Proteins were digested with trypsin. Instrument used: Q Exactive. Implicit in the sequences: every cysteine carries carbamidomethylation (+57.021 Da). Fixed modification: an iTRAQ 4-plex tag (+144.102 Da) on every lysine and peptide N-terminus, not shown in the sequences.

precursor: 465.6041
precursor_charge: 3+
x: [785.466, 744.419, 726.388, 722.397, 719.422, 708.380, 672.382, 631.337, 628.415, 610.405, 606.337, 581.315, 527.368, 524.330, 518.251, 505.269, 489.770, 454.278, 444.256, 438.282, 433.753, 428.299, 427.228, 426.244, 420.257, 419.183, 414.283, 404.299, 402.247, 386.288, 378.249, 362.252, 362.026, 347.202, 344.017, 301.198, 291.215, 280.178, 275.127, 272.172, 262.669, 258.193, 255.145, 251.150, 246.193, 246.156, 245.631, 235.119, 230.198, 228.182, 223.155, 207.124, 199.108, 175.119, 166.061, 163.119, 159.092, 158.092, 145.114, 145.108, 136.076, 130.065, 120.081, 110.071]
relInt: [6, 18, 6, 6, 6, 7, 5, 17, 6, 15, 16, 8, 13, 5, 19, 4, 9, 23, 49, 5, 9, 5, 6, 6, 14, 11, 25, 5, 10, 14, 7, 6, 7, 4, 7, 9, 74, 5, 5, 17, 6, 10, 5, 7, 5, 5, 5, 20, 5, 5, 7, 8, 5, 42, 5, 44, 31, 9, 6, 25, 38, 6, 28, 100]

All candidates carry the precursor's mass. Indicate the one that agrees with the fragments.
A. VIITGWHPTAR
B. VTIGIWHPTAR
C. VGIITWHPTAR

C, sequence VGIITWHPTAR. In terms of matched b and y ions, the counts are 6 for A, 6 for B and 9 for C.

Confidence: 99%
Peak annotations: 110.071 [immonium H], 145.108 [cleaved tag], 158.092 [y1-NH3], 159.092 [immonium W], 175.119 [y1], 246.156 [y2], 301.198 [b2], 347.202 [y3], 386.288 [a3], 414.283 [b3], 426.244 [y4-H2O], 427.228 [y4-NH3], 444.256 [y4], 527.368 [b4], 581.315 [y5], 610.405 [b5-H2O], 628.415 [b5]